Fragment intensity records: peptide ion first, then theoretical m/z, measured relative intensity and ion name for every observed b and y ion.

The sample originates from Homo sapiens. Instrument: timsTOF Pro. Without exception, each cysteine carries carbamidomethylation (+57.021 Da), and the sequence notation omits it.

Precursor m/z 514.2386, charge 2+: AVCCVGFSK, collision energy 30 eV
234.145:1000 y2
331.143:281 b3
381.213:323 y3
438.235:308 y4
537.303:500 y5
697.334:562 y6
857.364:731 y7

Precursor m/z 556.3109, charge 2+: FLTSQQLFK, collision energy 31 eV
261.160:438 b2
294.181:317 y2
407.265:324 y3
535.324:279 y4
663.382:268 y5
750.414:358 y6
851.462:1000 y7
964.546:328 y8

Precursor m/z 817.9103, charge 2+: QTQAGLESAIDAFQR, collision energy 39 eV
429.209:541 b4
450.246:637 y3
521.283:667 y4
636.310:859 y5
728.357:578 b7
749.394:852 y6
820.431:348 y7
907.463:1000 y8
1036.506:355 y9
1149.590:711 y10
1206.611:844 y11
1277.648:504 y12
1332.643:474 b13
1405.707:267 y13

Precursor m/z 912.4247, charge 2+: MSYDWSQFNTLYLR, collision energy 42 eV
219.080:62 b2
288.203:625 y2
451.266:994 y3
497.170:350 b4
564.350:731 y4
665.398:419 y5
683.249:919 b5
779.441:394 y6
898.340:1000 b7
926.509:594 y7
1054.568:638 y8
1141.600:356 y9
1159.451:312 b9
1327.679:581 y10
1442.706:262 y11

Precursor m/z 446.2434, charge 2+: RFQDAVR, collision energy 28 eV
274.187:565 y2
345.224:531 y3
460.251:408 y4
547.262:1000 b4
588.310:531 y5
618.299:183 b5
717.368:401 b6
735.378:359 y6

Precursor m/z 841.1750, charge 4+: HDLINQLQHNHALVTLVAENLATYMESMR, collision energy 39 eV
393.191:617 y3
459.196:397 y7++
479.261:266 b4
522.234:304 y4
593.304:430 b5
653.275:701 y5
711.355:453 b12++
721.363:304 b6
767.897:673 b13++
816.338:481 y6
817.432:463 b14++
867.955:519 b15++
917.386:168 y7
924.497:607 b16++
974.032:248 b17++
988.423:1000 y8
1074.071:668 b19++
1101.507:406 y9
1131.093:393 b20++
1132.064:266 y20++
1215.550:131 y10
1415.629:463 y12

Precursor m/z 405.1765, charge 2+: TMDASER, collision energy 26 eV
304.162:221 y2
348.122:148 b3
391.194:174 y3
462.231:428 y4
577.258:1000 y5
708.298:134 y6

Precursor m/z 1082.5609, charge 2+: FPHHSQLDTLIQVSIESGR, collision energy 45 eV
606.278:1000 b5
648.331:539 y6
962.448:226 b8
1063.496:348 b9
1101.626:461 y10
1558.844:852 y14

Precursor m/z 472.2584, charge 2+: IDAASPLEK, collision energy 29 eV
229.118:220 b2
276.155:210 y2
300.155:200 b3
371.193:85 b4
389.239:202 y3
458.225:101 b5
486.292:1000 y4
555.277:125 b6
573.324:508 y5
644.361:522 y6
668.361:16 b7
715.398:924 y7
830.425:949 y8

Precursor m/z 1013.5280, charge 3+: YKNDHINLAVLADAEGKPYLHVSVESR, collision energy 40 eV
535.275:661 b9++
577.294:395 y5
584.809:1000 b10++
641.351:524 b11++
676.362:839 y6
786.412:750 y14++
813.421:436 y7
843.926:959 y15++
885.421:500 b7
926.981:855 b17++
1069.542:645 b9
1077.581:411 y20++
1134.603:581 y21++
1281.695:218 b11
1352.732:185 b12

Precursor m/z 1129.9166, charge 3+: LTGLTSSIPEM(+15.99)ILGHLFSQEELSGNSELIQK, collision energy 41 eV
486.292:796 b5
501.340:796 y4
573.324:832 b6
773.440:752 b8
831.457:1000 y7
854.923:672 y15++
870.493:850 b9
888.479:460 y8
913.990:540 b17++
1086.056:442 b20++
1088.595:345 y10
1121.589:496 y20++
1150.578:991 b21++
1207.120:442 b22++
1308.155:584 y23++
1364.697:389 y24++
1379.684:770 b26++
1408.213:867 y25++
1444.205:575 b27++
1502.253:513 y27++

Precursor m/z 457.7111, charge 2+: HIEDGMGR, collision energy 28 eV
363.181:495 y3
420.202:862 y4
535.229:681 y5
664.272:1000 y6
740.303:149 b7
777.356:458 y7

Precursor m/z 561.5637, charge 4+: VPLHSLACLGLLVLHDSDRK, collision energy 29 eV
505.273:454 y4
598.343:773 y10++
620.300:331 y5
626.854:1000 y11++
647.388:485 b6
683.396:564 y12++
718.425:601 b7
757.359:209 y6
870.443:417 y7
878.455:61 b8
969.511:497 y8
1048.561:423 b10
1252.701:294 y11